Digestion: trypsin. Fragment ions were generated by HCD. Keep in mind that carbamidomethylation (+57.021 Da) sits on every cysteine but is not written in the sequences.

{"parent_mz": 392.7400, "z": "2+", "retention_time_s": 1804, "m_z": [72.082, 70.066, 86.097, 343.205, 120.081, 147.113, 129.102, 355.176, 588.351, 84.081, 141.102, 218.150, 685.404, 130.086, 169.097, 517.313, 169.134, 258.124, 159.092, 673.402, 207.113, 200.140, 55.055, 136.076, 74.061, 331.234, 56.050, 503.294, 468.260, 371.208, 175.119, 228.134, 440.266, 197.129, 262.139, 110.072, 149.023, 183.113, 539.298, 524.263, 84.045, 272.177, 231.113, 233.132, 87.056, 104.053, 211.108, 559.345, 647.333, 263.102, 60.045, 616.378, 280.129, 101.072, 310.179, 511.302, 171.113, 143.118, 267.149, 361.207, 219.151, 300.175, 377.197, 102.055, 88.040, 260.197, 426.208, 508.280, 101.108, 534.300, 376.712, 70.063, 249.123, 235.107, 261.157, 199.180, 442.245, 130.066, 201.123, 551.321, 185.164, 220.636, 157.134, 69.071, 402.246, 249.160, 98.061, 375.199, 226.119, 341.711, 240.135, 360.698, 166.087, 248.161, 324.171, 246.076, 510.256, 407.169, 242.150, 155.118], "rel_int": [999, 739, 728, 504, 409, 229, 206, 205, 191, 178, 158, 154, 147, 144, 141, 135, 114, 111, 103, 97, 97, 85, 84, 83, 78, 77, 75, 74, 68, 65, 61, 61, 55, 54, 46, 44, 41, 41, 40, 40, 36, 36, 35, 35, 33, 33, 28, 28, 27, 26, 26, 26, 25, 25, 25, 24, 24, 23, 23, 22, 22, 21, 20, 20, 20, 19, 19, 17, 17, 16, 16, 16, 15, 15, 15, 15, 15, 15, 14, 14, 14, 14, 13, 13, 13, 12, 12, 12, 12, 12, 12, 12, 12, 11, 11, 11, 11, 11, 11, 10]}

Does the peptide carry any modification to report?
Nope.

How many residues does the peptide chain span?
7 residues in total.

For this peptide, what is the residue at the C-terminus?
K, that is, lysine.

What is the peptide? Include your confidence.
VPAWIAK
Assignment confidence: 99%

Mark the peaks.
{"70.066": "imm P", "72.082": "imm V", "84.081": "imm K-NH3", "86.097": "imm L/I", "101.108": "imm K", "129.102": "y1-H2O", "130.086": "y1-NH3", "141.102": "int. PA-CO", "147.113": "y1", "159.092": "imm W", "169.097": "int. PA", "169.134": "a2", "197.129": "b2", "200.140": "y2-H2O", "201.123": "y2-NH3", "218.150": "y2", "219.151": "y2 M+1", "258.124": "int. AW", "331.234": "y3", "343.205": "y6++", "355.176": "int. PAW", "371.208": "int. AWI", "442.245": "int. AWIA", "468.260": "int. PAWI", "517.313": "y4", "539.298": "int. PAWIA", "588.351": "y5", "685.404": "y6"}

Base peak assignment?
Identity of m/z 72.082: imm V - the immonium ion of valine.

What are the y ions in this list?
y1, y2, y3, y4, y5 and y6.